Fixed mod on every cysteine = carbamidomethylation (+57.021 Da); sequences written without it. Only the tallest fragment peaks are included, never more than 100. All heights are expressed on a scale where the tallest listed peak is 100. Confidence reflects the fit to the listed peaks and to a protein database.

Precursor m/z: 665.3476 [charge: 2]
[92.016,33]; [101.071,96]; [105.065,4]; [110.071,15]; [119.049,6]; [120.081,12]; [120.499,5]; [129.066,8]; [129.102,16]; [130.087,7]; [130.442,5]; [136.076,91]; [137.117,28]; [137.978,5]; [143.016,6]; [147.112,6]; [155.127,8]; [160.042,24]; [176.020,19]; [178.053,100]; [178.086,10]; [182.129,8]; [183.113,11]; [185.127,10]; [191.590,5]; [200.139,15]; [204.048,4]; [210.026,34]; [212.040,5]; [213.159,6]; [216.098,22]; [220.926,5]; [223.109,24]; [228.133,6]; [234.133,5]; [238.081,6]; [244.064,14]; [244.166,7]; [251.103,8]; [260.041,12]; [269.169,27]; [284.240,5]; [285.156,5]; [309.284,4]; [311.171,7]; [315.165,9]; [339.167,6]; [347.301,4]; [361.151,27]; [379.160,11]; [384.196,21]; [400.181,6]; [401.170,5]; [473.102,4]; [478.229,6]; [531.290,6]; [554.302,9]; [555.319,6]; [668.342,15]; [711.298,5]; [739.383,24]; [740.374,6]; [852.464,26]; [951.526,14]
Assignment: YSQVLANGLDNK[+8.0142]
Estimated probability: 99%
PTMs: a heavy SILAC label on K12; Formula: C51[13C]6H92N14[15N]2O20; Bonds covered: 9 of 11; Precursor neutral mass: 1328.681 Da; Residues the ladder does not order: Y1-S2, G8-L9
Annotation:
m/z 101.071: Imm-Q
m/z 136.076: Imm-Y
m/z 137.117: y1-H2O
m/z 269.169: y2
m/z 361.151: b3-H2O
m/z 852.464: y8
m/z 223.109: a2
m/z 739.383: y7
m/z 384.196: y3
m/z 668.342: y6
m/z 951.526: y9
m/z 379.160: b3
m/z 315.165: internal SQV
m/z 554.302: y5
m/z 251.103: b2
m/z 155.127: y1
m/z 531.290: y10-H2O++
m/z 478.229: b4
m/z 400.181: internal NGLD
m/z 285.156: internal NGL

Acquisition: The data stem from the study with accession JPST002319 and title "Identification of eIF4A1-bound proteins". The biological material was derived from Homo sapiens. Conditions of this sample: strain: HEK293; material: cells; extract: streptavidin pulldown; silac mix: light naive cells vs heavy SBP-tagged eIF4A1-expressing cells. Proteins were digested with trypsin. Mass spectrometer used: Q Exactive.